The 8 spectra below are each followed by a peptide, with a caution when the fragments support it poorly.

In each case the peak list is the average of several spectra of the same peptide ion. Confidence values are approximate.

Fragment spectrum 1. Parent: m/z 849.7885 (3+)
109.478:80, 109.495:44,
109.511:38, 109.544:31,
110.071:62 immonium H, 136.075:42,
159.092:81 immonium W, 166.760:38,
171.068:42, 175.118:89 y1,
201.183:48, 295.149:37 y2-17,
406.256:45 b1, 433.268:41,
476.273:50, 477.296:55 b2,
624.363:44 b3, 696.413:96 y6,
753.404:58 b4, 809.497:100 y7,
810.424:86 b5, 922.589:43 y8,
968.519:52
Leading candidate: (itraq8)-TAFEGWGTNEDLIISILAHR
Confidence: 90%
Alternative assignments: none in contention
Chemical formula: C108[13C]7H179N30[15N]O34
Monoisotopic mass: 2546.3436 Da
Bond coverage: 9 of 19

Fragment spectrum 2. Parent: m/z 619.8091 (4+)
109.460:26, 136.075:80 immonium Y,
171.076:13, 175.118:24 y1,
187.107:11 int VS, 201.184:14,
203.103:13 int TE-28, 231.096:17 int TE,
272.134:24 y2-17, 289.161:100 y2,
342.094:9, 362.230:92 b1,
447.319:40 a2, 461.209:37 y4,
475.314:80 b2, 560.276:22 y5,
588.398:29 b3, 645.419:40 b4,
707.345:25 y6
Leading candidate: (itraq8)-GILGYTEDDVVSTDFVGDNR
Confidence: 90%
Alternative assignments: none in contention
Chemical formula: C100[13C]7H166N27[15N]O39
Monoisotopic mass: 2475.2072 Da
Bond coverage: 9 of 19

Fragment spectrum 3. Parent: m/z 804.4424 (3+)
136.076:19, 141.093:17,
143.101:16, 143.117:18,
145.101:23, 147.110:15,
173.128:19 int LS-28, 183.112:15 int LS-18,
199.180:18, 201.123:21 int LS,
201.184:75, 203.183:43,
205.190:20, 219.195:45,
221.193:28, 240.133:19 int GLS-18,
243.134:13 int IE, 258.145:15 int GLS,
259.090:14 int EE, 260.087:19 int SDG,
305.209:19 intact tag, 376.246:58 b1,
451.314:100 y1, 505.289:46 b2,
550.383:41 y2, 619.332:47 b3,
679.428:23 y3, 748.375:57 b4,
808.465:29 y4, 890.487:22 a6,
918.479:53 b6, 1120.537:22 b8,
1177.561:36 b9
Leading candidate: (itraq8)-AENEGLSDGLSLIEEVK(itraq8)
Confidence: 99%
Alternative assignments: none in contention
Chemical formula: C90[13C]14H175N25[15N]2O37
Monoisotopic mass: 2410.3053 Da
Bond coverage: 11 of 16

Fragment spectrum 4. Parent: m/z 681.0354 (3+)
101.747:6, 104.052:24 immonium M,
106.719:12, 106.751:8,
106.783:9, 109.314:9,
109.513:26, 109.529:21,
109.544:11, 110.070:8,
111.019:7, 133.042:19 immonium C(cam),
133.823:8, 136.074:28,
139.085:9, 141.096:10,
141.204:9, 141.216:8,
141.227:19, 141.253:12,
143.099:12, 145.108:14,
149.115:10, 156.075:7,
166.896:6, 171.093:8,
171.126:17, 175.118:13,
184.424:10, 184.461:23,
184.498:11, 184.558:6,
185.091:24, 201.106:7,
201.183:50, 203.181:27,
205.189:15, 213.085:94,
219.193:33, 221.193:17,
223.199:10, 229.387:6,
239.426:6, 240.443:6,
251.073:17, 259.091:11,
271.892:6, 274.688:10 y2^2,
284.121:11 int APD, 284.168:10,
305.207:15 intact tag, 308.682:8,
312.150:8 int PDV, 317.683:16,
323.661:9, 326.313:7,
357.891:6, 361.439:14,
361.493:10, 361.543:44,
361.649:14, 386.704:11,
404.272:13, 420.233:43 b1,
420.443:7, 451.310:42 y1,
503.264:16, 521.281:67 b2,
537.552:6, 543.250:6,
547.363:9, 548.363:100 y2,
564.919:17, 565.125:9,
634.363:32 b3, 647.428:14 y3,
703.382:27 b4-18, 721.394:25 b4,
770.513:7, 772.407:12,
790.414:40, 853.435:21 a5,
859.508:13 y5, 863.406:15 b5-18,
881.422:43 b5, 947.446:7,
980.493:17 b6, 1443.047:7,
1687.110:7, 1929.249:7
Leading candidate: (itraq8)-DTLSC(cam)VMAPDVPK(itraq8)
Confidence: 99%
Alternative assignments: none in contention
Chemical formula: C74[13C]14H149N21[15N]2O27S2
Monoisotopic mass: 2040.0845 Da
Bond coverage: 10 of 12

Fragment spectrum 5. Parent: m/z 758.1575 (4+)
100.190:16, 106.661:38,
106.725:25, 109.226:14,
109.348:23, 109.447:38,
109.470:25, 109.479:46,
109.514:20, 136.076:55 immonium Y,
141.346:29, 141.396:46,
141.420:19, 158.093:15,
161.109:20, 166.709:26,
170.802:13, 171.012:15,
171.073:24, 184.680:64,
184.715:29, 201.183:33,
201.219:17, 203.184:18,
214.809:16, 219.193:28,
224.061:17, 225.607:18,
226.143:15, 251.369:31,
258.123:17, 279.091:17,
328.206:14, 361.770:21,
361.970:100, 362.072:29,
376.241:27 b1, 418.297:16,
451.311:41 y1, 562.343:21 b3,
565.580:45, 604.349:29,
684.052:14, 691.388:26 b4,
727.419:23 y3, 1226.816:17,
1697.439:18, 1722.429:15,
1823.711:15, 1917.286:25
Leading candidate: (itraq8)-AVSEASSSFGAGYVAGPVTFIFEK(itraq8)
Confidence: 60%
Alternative assignments: none in contention

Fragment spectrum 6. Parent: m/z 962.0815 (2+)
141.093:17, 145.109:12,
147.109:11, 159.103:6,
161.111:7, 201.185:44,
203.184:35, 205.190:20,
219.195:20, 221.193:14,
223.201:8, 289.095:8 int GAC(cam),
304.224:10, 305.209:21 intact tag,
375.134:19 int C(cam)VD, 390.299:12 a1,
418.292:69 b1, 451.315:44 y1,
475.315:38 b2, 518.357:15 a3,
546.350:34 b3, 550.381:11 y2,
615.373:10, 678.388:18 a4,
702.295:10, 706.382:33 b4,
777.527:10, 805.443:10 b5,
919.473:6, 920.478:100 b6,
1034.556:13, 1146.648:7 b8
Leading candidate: (itraq8)-LGAC(cam)VDLLGGLVK(itraq8)
Confidence: 99%
Alternative assignments: none in contention
Chemical formula: C72[13C]14H151N21[15N]2O23S
Monoisotopic mass: 1922.1484 Da
Bond coverage: 9 of 12

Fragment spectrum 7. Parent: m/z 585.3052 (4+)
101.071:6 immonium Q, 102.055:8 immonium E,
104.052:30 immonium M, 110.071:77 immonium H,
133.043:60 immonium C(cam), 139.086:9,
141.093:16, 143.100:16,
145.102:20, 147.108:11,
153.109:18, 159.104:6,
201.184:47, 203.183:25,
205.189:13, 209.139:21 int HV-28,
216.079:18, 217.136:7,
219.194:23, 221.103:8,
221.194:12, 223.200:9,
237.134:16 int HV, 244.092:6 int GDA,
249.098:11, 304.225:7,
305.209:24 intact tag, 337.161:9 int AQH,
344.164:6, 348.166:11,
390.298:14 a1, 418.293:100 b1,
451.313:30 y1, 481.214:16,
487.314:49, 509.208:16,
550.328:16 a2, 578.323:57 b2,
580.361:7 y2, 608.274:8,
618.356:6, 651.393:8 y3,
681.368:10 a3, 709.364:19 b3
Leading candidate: (itraq8)-IC(cam)MLGDAQHVEEAEK(itraq8)
Confidence: 90%
Alternative assignments: none in contention
Chemical formula: C85[13C]14H164N26[15N]2O32S2
Monoisotopic mass: 2337.1918 Da
Bond coverage: 6 of 14

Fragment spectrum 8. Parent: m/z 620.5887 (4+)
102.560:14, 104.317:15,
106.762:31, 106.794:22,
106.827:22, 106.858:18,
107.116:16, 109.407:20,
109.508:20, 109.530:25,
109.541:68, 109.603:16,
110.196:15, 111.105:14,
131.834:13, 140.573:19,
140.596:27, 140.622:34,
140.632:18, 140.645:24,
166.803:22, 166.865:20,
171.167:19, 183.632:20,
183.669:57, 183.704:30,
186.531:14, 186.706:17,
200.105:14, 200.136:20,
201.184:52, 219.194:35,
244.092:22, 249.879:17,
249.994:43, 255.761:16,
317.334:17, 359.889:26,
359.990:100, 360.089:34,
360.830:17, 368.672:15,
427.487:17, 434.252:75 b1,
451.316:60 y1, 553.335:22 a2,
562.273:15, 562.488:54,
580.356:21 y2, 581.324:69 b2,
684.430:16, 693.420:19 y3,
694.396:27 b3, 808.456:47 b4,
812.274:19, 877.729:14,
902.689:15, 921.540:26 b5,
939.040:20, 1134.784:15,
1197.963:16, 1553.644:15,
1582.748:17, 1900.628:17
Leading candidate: (itraq8)-EFINIFDQFAQELEK(itraq8)
Confidence: 99%
Alternative assignments: none in contention
Chemical formula: C101[13C]14H175N25[15N]2O33
Monoisotopic mass: 2478.3256 Da
Bond coverage: 8 of 14

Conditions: Sample from Arabidopsis thaliana. Spectra were acquired by HCD fragmentation.